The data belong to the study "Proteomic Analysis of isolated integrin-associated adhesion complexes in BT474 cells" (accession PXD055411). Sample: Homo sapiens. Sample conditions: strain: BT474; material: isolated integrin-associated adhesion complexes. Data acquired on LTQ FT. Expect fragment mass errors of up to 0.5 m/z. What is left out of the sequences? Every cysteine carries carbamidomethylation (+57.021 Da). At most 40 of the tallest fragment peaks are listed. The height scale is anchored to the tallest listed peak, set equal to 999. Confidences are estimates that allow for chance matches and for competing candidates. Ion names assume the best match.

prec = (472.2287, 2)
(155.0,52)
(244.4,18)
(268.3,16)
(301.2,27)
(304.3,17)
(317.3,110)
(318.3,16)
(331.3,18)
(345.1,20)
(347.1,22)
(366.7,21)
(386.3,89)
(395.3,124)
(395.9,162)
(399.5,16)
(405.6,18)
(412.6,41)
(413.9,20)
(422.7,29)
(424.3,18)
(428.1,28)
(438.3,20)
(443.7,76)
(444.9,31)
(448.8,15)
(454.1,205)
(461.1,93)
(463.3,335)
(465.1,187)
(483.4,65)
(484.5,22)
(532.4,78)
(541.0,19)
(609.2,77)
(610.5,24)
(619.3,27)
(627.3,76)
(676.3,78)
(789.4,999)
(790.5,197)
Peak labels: 461.1 is y5, 532.4 is y6, 619.3 is y7, 676.3 is y8, 789.4 is y9, 395.3 is y9(2+), 443.7 is y10(2+), 155.0 is b2, 483.4 is b6, 465.1 is b6-18, 386.3 is y4-18 or y9-18(2+), 463.3 is precursor-18(2+), 484.5 is b6 isotope, 790.5 is y9 isotope
Top hit: GPP(ox)GSAGAP(ox)GK(ox) (prob. 95%)
Modifications: oxidation on P3, oxidation on P9 and oxidation on K11
Elemental formula: C38H62N12O16
Calculated mass: 942.4407 Da
Precursor mass error: +2.3 ppm
Explained intensity: 69%
Cleavages seen: 6 of 10
Protein: Collagen alpha-1(I) chain (COL1A1, P02452)